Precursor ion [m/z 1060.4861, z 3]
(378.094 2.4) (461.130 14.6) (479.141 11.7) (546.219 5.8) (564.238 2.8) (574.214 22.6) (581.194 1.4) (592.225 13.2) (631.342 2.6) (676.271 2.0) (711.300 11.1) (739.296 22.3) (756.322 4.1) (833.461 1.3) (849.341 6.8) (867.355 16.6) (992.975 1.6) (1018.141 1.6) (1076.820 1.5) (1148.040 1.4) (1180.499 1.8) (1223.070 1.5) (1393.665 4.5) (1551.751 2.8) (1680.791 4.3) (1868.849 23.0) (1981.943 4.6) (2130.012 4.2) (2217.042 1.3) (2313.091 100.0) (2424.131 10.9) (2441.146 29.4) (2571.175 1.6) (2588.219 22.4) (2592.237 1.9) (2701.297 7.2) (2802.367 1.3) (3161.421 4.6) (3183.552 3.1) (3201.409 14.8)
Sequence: C[Trioxidation]PETLFQPSFIGMESAGIHETTYNSIMK
Confidence: 0.40
Observed mass: 3178.436 Da
Identified fragments:
b_3	378.094
b_4-H2O	461.130
b_4	479.141
b_5-H2O	574.214
b_5	592.225
a_6	711.300
b_6	739.296
b_7-H2O	849.341
b_7	867.355
y_21-H2O²⁺	1148.040
b_10-H2O	1180.499
y_12	1393.665
y_14	1551.751
y_15	1680.791
y_17	1868.849
y_18	1981.943
y_21	2313.091
y_22-NH3	2424.131
y_22	2441.146
y_23-NH3	2571.175
y_23	2588.219
y_24	2701.297
y_25	2802.367

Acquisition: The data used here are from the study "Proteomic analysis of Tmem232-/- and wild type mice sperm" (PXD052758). The origin of the sample is Mus musculus. The peptides come from proteins digested with trypsin. Run on timsTOF Pro. The software merged each recognised isotope cluster into one peak at charge 1.